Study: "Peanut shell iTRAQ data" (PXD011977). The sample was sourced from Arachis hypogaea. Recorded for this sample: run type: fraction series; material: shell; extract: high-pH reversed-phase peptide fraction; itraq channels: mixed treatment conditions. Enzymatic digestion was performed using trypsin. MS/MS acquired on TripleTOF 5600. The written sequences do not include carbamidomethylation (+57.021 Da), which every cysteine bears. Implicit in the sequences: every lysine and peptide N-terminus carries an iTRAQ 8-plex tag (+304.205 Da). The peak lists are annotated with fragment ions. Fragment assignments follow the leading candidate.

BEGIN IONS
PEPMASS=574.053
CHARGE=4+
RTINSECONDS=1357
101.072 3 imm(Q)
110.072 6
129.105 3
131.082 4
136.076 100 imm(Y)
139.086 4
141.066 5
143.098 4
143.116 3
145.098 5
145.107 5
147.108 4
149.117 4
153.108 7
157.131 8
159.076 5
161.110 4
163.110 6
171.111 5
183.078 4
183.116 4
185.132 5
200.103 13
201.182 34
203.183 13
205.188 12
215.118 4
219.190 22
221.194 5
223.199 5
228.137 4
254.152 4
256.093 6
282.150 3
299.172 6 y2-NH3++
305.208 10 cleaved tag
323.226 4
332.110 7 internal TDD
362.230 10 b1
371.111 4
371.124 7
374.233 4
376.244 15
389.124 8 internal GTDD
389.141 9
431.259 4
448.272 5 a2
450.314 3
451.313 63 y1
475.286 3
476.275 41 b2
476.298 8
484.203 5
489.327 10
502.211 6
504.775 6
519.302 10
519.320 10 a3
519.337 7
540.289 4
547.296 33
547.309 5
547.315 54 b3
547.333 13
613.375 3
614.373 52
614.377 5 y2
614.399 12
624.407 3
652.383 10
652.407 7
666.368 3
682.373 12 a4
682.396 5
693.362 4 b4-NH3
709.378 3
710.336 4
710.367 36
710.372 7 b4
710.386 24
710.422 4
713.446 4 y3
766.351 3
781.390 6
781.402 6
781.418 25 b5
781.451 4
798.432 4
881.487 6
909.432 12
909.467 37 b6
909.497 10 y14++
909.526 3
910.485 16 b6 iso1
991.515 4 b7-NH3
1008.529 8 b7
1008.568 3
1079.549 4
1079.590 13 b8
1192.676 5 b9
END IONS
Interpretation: GNAYAQVAIGTDDVYK (0.99)
Modified residues: only the fixed ones | Molecular formula: C88[13C]14H161N25[15N]2O32 | Share of listed intensity explained: 44% | Bonds covered: 12 of 15 | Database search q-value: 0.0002 | From protein: Lactoylglutathione lyase (Ahy_A04g021207, A0A445DJL0) | Measured neutral mass: 2292.183 Da